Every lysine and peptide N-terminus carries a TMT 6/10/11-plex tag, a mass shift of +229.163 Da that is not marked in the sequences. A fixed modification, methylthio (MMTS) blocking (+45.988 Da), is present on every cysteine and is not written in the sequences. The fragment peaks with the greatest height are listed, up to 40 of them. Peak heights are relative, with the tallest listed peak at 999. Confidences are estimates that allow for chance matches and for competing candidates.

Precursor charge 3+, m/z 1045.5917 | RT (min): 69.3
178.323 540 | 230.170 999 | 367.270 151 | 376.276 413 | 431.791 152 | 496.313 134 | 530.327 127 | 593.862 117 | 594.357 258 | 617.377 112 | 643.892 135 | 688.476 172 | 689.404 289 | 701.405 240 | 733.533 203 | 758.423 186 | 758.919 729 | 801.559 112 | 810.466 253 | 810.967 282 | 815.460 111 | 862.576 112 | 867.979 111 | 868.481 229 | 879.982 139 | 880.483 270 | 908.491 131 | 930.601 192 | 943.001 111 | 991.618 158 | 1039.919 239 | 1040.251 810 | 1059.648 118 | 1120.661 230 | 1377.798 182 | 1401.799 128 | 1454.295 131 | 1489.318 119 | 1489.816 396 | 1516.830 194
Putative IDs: {"TKLEQ[Deamidated]QVDDLEGSLEQEKK": "probable"}
Modified residues: deamidation on Q5; Formula: C125[13C]16H236N28[15N]4O46; Calculated mass: 3133.7530 Da; Precursor mass error: +0.1 ppm; Share of listed intensity explained: 64%; Bond coverage: 14 of 18; Observed mass: 3133.753 Da; Order not shown by the fragments: T1-K2, S13-Q16
Assignments:
* 230.17 = intact tag
* 1040.25 = p-NH3^3 isotope
* 758.92 = b9^2
* 376.28 = y1
* 880.48 = b11^2 isotope
* 594.36 = b6^2
* 701.41 = b8^2
* 1039.92 = p-NH3^3
* 733.53 = y2
* 1516.83 = b9
* 930.60 = b4
* 688.48 = b2
* 431.79 = y3^2
* 367.27 = y2^2
* 879.98 = b11^2
* 643.89 = b7^2
* 908.49 = b12^2
* 1401.80 = b8
* 530.33 = b5^2
* 1059.65 = b5
* 801.56 = b3
* 862.58 = y3
* 815.46 = b10^2
* 943.00 = b13-H2O^2

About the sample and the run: This sample is of Mus musculus origin. Conditions of this sample: strain: C57BL/6J; material: quadriceps muscle; extract: TiO2 phosphopeptide enrichment (acetyl-lysine flow-through); sex: male; mixed groups: young, aged, aged + Corylin, pooled reference. Digestion was done with trypsin. The instrument used was Orbitrap Fusion Lumos.